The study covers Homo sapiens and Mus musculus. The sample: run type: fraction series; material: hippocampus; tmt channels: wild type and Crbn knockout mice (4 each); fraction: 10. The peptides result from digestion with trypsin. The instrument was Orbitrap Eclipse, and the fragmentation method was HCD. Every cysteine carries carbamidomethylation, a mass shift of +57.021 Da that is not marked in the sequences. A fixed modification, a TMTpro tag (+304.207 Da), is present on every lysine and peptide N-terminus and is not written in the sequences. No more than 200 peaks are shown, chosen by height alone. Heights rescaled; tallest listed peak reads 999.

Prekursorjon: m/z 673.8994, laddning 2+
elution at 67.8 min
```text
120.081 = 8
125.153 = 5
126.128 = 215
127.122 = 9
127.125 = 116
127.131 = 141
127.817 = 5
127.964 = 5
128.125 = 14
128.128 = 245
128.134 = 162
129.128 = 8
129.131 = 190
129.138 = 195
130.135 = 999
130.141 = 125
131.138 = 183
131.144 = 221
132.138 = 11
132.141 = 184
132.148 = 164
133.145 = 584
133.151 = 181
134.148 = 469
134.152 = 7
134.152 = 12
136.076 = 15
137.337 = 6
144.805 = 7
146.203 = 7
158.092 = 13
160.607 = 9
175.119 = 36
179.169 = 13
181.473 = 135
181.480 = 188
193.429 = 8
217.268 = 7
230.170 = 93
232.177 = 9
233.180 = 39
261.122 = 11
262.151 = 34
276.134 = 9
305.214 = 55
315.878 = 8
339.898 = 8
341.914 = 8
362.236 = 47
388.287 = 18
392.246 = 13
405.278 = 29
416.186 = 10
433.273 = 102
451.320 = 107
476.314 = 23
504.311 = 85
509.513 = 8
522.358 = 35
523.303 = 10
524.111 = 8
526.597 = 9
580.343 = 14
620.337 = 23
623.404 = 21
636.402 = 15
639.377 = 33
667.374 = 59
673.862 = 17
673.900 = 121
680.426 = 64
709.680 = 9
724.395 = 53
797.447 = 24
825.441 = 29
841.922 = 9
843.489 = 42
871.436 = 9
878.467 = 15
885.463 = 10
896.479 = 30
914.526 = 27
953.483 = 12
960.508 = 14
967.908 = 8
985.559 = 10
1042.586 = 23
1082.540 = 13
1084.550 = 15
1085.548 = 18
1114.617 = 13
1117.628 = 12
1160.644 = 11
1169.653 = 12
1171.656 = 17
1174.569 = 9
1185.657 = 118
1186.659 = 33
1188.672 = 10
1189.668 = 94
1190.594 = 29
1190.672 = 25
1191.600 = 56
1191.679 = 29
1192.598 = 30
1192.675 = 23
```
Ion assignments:
reporter	126.128
reporter	127.122
reporter	127.125
reporter	127.131
reporter	128.125
reporter	128.128
reporter	128.134
reporter	129.128
reporter	129.131
reporter	129.138
reporter	130.135
reporter	130.141
reporter	131.138
reporter	131.144
reporter	132.138
reporter	132.141
reporter	132.148
reporter	133.145
reporter	133.151
reporter	134.148
reporter	134.152
reporter	134.152
imm(Y)	136.076
cleaved tag	305.214
b1	362.236
a2	405.278
b2	433.273
y1	451.320
a3	476.314
b3	504.311
y2	522.358
y3	623.404
a4	639.377
b4	667.374
precursor^2+	673.900
y4	680.426
b5	724.395
a6	797.447
b6	825.441
y5	843.489
b7-18	878.467
b7	896.479
y6	914.526
y7	985.559
Putative peptide: GAAYGTAK
ID confidence: 99%
Modified residues: only the fixed ones; Error: -0.6 ppm; Explained intensity: 79%; Backbone bonds with an ion: 7 of 7; Termini: one end was not made by the enzyme; Order taken from the database: none